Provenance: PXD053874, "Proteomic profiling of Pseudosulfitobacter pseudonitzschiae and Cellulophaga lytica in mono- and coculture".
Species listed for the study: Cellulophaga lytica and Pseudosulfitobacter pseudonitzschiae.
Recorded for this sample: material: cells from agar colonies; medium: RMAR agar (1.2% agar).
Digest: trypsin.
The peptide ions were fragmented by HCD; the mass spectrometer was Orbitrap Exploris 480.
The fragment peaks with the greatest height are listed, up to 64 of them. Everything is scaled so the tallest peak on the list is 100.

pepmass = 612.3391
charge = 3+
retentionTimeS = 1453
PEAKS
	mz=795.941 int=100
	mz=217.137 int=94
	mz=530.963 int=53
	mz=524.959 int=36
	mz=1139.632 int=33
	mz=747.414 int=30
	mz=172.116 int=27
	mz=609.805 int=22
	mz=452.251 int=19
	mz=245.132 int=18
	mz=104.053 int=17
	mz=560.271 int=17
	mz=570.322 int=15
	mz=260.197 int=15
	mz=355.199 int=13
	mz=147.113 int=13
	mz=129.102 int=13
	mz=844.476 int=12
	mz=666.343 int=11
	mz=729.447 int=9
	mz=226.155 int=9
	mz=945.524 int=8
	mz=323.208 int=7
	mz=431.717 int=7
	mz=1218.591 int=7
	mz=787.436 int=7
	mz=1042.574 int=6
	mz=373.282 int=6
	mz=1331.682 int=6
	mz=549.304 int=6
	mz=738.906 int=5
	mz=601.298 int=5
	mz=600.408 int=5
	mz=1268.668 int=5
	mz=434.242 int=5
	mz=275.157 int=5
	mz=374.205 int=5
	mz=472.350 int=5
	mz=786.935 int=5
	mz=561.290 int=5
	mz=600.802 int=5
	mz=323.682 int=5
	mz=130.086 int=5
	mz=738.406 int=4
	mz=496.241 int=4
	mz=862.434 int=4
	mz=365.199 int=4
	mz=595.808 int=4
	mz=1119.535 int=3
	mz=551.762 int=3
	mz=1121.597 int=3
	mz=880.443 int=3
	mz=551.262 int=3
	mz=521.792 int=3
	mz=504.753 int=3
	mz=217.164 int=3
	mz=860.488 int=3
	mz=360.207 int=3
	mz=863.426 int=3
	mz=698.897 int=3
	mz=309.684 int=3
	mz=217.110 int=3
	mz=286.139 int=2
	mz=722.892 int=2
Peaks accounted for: 147.113 y1 +K | 260.197 y2 +L | 373.282 y3 +I | 472.350 y4 +V | 600.408 y5 +Q | 729.447 y6 +E | 844.476 y7 +D | 945.524 y8 +T | 1042.574 y9 +P | 521.792 y9 2+ | 1139.632 y10 +P | 570.322 y10 2+ | 1268.668 y11 +E | 747.414 y13 2+ +PK | 795.941 y14 2+ +P | 530.963 y14 3+ | 245.132 b2 +ML | 129.102 y1-H2O | 130.086 y1-NH3 | 738.406 y13-H2O 2+ | 738.906 y13-NH3 2+ | 786.935 y14-H2O 2+ | 217.137 a2 | 226.155 int(PK) | 323.208 int(PPK) | 355.199 int(PKE) | 452.251 int(PPKE) | 549.304 int(PPKEP) | 104.053 imm. M | 787.436 y14-H2O 2+ isotope
Call: MLPPKEPPTDEQVILK (almost certain, 99%)
Formula: C83H139N19O25S; Calculated monoisotopic mass: 1833.9910 Da; Bond coverage: 13 of 15; Protein: Biopolymer transport protein ExbD/TolR (Celly_1828, F0RC17); Protein positions: 41-56; Taxon: Cellulophaga lytica; Neutral mass: 1833.995 Da; Order not shown by the fragments: M1-L2, P4-K5